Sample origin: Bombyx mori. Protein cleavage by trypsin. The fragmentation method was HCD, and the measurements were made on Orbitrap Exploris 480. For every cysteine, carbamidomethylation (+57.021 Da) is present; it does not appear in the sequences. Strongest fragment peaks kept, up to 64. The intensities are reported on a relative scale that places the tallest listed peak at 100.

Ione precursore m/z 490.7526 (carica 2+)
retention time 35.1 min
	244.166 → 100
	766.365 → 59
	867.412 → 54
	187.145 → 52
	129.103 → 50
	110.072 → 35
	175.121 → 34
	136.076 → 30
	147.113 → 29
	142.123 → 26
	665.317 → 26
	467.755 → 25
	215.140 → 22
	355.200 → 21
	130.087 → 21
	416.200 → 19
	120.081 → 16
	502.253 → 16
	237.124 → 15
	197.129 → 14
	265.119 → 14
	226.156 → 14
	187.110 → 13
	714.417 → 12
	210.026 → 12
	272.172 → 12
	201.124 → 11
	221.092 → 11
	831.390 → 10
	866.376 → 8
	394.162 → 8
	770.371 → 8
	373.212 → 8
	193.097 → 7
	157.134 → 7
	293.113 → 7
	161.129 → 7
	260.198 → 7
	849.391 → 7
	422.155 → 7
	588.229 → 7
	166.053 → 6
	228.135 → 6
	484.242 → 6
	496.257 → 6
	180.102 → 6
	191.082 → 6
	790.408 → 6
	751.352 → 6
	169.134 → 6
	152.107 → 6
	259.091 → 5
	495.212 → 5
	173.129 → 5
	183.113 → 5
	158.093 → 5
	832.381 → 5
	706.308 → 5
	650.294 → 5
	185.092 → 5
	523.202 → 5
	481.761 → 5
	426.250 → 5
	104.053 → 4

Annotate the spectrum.
147.113 y1 +K | 244.166 y2 +P | 373.212 y3 +E | 502.253 y4 +E | 665.317 y5 +Y | 766.365 y6 +T | 867.412 y7 +T | 215.140 b2 +IT | 129.103 y1-H2O | 130.087 y1-NH3 | 226.156 y2-H2O | 355.200 y3-H2O | 484.242 y4-H2O | 197.129 b2-H2O | 187.145 a2 | 237.124 internal-TY-CO | 259.091 internal-EE | 265.119 internal-TY | 293.113 internal-YE | 394.162 internal-TYE | 422.155 internal-YEE | 495.212 internal-TTYE | 523.202 internal-TYEE | 136.076 Y immonium

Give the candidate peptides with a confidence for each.
* ITTYEEPK (prob. 99%)

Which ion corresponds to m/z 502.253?
Peak at m/z 502.253, assigned y4: the last 4 residues (EEPK), charge 1+.

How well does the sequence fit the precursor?
Theoretical m/z = 490.7504, thus error = +4.5 ppm.

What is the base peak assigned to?
The signal at m/z 244.166 corresponds to y2, namely the last 2 residues (PK), charge 1+.

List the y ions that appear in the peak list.
y1, y2, y3, y4, y5, y6 and y7.